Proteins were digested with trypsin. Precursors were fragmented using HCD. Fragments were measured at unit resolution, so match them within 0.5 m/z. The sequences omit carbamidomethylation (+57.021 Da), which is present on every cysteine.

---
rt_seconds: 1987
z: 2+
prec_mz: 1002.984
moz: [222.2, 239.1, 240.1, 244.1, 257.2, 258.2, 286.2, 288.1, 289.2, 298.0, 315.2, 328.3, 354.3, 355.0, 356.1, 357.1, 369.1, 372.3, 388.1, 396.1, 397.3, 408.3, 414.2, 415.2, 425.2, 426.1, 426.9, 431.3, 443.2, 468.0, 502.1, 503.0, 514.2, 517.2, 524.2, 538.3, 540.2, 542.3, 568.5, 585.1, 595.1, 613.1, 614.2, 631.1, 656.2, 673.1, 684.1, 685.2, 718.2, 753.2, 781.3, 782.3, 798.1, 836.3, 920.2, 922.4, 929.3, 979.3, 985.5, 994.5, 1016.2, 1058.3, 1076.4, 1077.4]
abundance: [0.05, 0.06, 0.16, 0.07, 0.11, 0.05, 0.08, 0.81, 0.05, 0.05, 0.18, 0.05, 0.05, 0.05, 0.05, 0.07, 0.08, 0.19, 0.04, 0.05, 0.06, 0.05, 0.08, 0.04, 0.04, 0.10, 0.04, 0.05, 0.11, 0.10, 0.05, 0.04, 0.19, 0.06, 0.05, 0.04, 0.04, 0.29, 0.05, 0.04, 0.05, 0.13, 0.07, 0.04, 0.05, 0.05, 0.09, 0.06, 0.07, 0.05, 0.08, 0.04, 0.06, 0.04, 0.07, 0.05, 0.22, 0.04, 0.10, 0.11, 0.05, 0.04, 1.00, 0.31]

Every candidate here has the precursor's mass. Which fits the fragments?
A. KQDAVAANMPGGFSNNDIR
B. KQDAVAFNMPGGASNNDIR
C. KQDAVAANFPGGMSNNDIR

A fits best.

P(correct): 99%
Ion assignments: 239.1 b2-18 | 240.1 b2-17 | 257.2 b2 | 288.1 y2 | 355.0 b3-17 | 372.3 b3 | 425.2 b4-18 | 426.1 b4-17 | 443.2 b4 | 514.2 a5 | 517.2 y4 | 524.2 b5-18 | 542.3 b5 | 613.1 b6 or y5-18 | 631.1 y5 | 656.2 a7 | 684.1 b7 | 718.2 y6 | 781.3 b8-17 | 782.3 b8-17 iso1 | 922.4 y8 | 929.3 b9 | 979.3 y9 | 1076.4 y10 | 1077.4 y10 iso1